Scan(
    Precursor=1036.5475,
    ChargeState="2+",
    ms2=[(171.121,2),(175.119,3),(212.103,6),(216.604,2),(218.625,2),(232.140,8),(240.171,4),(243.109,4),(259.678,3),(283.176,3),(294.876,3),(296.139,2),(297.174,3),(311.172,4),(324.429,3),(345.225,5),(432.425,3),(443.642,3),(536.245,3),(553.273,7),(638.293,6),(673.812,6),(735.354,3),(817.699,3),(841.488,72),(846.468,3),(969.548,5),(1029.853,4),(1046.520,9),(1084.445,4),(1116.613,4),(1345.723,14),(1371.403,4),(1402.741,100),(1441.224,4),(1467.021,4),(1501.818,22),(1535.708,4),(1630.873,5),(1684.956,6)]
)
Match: AGTVNGAVGTQFQPQSALLGR (strong, 90%)
Chemical formula: C89H146N28O29
Calculated monoisotopic mass: 2071.0811 Da
Matched intensity: 72%
Bond coverage: 9 of 20
Measured neutral mass: 2071.080 Da
Assigned peaks: 175.119: y1, 212.103: b3-H2O, 232.140: y2, 243.109: int. NGA, 311.172: b4-H2O, 345.225: y3, 553.273: b7-H2O, 841.488: y8, 969.548: y9, 1116.613: y10, 1345.723: y12, 1402.741: y13, 1501.818: y14

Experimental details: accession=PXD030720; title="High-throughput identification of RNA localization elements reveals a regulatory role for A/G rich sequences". Organism of origin: Mus musculus. Conditions of this sample: material: RNA pull-down eluate from differentiated neuronal cell lysate; extract: desthiobiotinylated RNA affinity purification. Enzyme used for proteolysis: trypsin. MS used: Q Exactive HF. Where isotope peaks gave a fragment's charge, it was converted to its singly charged m/z.